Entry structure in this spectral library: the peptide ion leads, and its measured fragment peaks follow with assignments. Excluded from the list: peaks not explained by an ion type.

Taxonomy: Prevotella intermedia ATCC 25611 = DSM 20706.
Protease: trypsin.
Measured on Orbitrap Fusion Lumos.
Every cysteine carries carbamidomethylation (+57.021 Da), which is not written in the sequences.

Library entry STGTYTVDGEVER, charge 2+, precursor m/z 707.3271
<136.076, 301> <Imm-Y>
<175.118, 235> <y1+>
<228.098, 213> <b3-H2O+>
<589.294, 626> <y5+>
<704.321, 552> <y6+>
<803.385, 407> <y7+>
<904.437, 1000> <y8+>
<1067.498, 462> <y9+>
<1225.554, 324> <y11+>
ID confidence: firm

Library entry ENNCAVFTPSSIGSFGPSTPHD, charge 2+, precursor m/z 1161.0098
<120.080, 98> <Imm-F>
<235.119, 206> <internal PH>
<244.093, 168> <b2+>
<249.123, 85> <internal FT>
<271.104, 271> <y2+>
<275.081, 215> <internal NC>
<331.143, 120> <internal CAV>
<340.125, 210> <b3-H2O+>
<341.109, 87> <b3-NH3+>
<346.118, 203> <internal NCA>
<350.145, 130> <y3-H2O+>
<358.136, 92> <b3+>
<368.157, 959> <y3+>
<445.185, 94> <internal NCAV>
<451.197, 111> <y4-H2O+>
<469.205, 88> <y4+>
<500.157, 260> <b4-H2O+>
<518.167, 103> <b4+>
<571.194, 171> <b5-H2O+>
<572.179, 103> <b5-NH3+>
<589.203, 94> <b5+>
<653.291, 380> <y6+>
<710.311, 577> <y7+>
<857.381, 188> <y8+>
<944.410, 120> <y9+>
<1001.434, 433> <y10+>
<1114.519, 114> <y11+>
<1201.548, 140> <y12+>
<1288.578, 91> <y13+>
<1367.622, 185> <y14-H2O+>
<1385.633, 1000> <y14+>
<1486.681, 266> <y15+>
<1633.750, 306> <y16+>
<1732.833, 98> <y17+>
ID confidence: firm